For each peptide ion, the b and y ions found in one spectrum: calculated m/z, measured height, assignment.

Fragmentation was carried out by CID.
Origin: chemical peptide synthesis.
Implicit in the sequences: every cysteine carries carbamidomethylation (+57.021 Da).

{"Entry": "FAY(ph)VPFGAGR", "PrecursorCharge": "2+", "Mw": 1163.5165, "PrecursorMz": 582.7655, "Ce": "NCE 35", "mz_array": [219.1128,232.1404,303.1775,360.1990,462.1425,507.2674,509.2313,561.2109,604.3202,658.2637,703.3886,805.3320,862.3535,933.3906,946.4183,1017.4554], "intensity_array": [6.0,3.0,1.0,9.0,32.0,3.0,6.0,61.0,100.0,2.0,17.0,6.0,1.0,5.0,36.0,2.0], "ion": ["b2","y2","y3","y4","b3","y5","y9++","b4","y6","b5","y7","b6","b7","b8","y8","y9"]}

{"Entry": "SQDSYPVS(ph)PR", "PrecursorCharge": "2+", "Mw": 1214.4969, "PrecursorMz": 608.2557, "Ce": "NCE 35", "mz_array": [175.1190,216.0979,272.1717,331.1248,399.6809,418.1569,439.1701,500.7104,538.2385,581.2202,635.2913,678.2729,777.3414,798.3546,885.3866,944.3397,1000.4136,1041.3925], "intensity_array": [2.0,13.0,10.0,10.0,3.0,12.0,12.0,6.0,6.0,53.0,100.0,1.0,9.0,16.0,13.0,1.0,28.0,1.0], "ion": ["y1","b2","y2","b3","y6++","b4","y3","y8++","y4","b5","y5","b6","b7","y6","y7","b8","y8","b9"]}

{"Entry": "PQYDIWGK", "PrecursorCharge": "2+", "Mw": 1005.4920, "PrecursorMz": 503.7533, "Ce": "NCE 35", "mz_array": [204.1343,226.1186,389.1819,390.2136,391.1976,455.2269,617.2930,618.3246,781.3879,803.3723,860.3937,909.4465], "intensity_array": [10.0,32.0,8.0,17.0,3.0,2.0,6.0,14.0,100.0,12.0,4.0,18.0], "ion": ["y2","b2","b3","y3","y6++","y7++","b5","y5","y6","b6","b7","y7"]}

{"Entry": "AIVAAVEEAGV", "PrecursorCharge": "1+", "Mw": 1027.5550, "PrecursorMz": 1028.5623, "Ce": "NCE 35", "mz_array": [426.2711,525.3395,603.2985,654.3821,745.3727,783.4247,844.4411,854.4618,911.4833,957.5251], "intensity_array": [4.0,7.0,1.0,8.0,3.0,34.0,1.0,100.0,69.0,2.0], "ion": ["b5","b6","y6","b7","y8","b8","y9","b9","b10","y10"]}

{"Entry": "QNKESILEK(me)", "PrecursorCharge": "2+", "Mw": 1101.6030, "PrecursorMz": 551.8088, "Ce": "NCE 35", "mz_array": [161.1284,243.1088,290.1711,302.1892,371.2037,403.2551,407.2269,430.7580,471.7482,487.7795,500.2463,516.3392,587.2784,603.3712,700.3624,732.4138,813.4465,860.5088,942.4891,974.5517], "intensity_array": [10.0,11.0,15.0,2.0,5.0,28.0,1.0,40.0,3.0,31.0,5.0,15.0,2.0,76.0,5.0,100.0,3.0,65.0,12.0,3.0], "ion": ["y1","b2","y2","y5++","b3","y3","b7++","y7++","b8++","y8++","b4","y4","b5","y5","b6","y6","b7","y7","b8","y8"]}